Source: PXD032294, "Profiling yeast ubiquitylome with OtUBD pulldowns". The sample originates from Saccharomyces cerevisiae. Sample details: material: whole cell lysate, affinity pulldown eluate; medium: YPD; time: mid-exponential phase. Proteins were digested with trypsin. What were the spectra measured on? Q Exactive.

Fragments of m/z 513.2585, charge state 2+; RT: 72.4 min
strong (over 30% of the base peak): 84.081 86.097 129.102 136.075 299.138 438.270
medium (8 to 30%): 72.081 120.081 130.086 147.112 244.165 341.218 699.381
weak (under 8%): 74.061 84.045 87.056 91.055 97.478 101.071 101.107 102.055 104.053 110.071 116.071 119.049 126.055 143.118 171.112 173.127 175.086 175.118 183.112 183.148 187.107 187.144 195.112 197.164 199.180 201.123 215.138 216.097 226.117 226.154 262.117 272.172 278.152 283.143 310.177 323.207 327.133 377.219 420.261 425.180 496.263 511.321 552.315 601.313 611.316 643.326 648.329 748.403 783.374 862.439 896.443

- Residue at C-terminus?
  K, that is, lysine.

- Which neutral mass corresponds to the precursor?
  1024.502 Da. Working: subtract the proton mass 1.00728 from the m/z, then multiply by 2.

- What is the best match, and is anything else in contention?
  YYFNPPPK - near certain, 99%

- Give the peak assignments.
  y1 +K = 147.112; y2 +P = 244.165; y3 +P = 341.218; y4 +P = 438.270; y5 +N = 552.315; y6 +F = 699.381; y7 +Y = 862.439; b2 +YY = 327.133; y1-H2O = 129.102; y1-NH3 = 130.086; y2-H2O = 226.154; y3-H2O = 323.207; y4-H2O = 420.261; a2 = 299.138; PP internal = 195.112; FN internal = 262.117; YFN internal = 425.180; K-NH3 immonium = 84.081; N immonium = 87.056; K immonium = 101.107; F immonium = 120.081; Y immonium = 136.075

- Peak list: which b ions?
  b2.

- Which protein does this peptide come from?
  Essential for maintenance of the cell wall protein 1 (EMW1, P42842), residues 605 to 612.

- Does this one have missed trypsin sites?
  None.

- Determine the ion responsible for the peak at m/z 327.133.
  It is b2 at m/z 327.133: the first 2 residues (YY), charge 1+.